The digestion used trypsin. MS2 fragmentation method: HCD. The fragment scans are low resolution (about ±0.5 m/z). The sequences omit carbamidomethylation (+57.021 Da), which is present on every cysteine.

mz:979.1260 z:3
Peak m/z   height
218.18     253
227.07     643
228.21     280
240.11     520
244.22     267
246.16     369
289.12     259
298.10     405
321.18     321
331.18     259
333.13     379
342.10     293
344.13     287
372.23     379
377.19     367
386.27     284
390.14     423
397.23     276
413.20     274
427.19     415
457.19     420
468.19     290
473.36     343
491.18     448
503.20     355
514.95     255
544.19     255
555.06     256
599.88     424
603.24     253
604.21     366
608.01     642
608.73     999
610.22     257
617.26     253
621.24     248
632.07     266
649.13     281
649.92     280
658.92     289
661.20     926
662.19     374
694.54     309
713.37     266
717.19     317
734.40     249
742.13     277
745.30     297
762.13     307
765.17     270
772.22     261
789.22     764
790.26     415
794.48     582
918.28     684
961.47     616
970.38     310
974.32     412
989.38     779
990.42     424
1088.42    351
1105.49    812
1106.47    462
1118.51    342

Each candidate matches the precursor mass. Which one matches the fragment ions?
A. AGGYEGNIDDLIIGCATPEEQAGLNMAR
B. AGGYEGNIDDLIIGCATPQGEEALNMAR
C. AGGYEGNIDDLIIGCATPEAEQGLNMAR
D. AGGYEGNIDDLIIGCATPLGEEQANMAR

Result: C, AGGYEGNIDDLIIGCATPEAEQGLNMAR. Match counts for b and y ions: 14 for A, 12 for B, 16 for C and 11 for D.

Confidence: near certain
Fragment assignments: {"246.16": "y2", "331.18": "y6++ or b4-H2O", "377.19": "y3", "491.18": "y4", "604.21": "y5", "621.24": "a7", "632.07": "b7-NH3", "649.13": "b7", "658.92": "y12++", "661.20": "y6", "662.19": "y6 isotope", "694.54": "y13++ or b14++", "745.30": "b8-NH3", "762.13": "b8", "772.22": "y7-NH3", "789.22": "y7", "790.26": "y7 isotope", "918.28": "y8", "974.32": "b19++ or b10-H2O", "989.38": "y9", "990.42": "y9 isotope", "1105.49": "b11", "1106.47": "b11 isotope", "1118.51": "y10"}